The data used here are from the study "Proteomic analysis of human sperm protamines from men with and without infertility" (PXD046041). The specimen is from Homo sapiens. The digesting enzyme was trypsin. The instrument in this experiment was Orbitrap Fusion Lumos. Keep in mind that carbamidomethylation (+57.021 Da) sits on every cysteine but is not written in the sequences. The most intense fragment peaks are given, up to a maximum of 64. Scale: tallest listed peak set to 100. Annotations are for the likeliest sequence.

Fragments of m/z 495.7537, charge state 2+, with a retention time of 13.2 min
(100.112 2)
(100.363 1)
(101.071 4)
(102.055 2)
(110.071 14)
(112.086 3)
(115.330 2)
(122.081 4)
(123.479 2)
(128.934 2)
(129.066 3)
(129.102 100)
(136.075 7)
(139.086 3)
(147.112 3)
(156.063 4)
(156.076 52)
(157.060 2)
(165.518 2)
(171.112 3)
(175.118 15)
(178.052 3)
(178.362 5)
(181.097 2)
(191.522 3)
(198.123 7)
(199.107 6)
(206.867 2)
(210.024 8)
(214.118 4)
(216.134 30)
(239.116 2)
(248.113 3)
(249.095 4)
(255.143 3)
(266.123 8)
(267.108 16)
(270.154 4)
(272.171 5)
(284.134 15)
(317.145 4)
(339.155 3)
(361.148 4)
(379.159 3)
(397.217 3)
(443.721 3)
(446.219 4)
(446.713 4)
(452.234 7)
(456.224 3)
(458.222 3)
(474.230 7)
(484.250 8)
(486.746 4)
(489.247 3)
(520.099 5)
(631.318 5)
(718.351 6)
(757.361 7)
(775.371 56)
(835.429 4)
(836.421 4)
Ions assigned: 156.076 y1, 284.134 y2, 397.217 y3, 484.250 y4, 631.318 y5, 718.351 y6, 775.371 y7, 452.234 y8 2+, 216.134 b2, 835.429 b8, 266.123 y2-H2O, 267.108 y2-NH3, 757.361 y7-H2O, 443.721 y8-NH3 2+, 198.123 b2-H2O, 199.107 b2-NH3, 255.143 b3-H2O, 489.247 b5-H2O, 486.746 precursor-H2O 2+, 379.159 int. GSFS, 101.071 Q immonium, 110.071 H immonium
Candidate peptides:
- SKGSFSIQH - 99%
Mods: none
Molecular formula: C43H67N13O14
Calculated mass: 989.4930 Da
Precursor error: -0.2 ppm
Explained intensity: 52%
Cleavages seen: 8 of 8
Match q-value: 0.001
Order taken from the database: none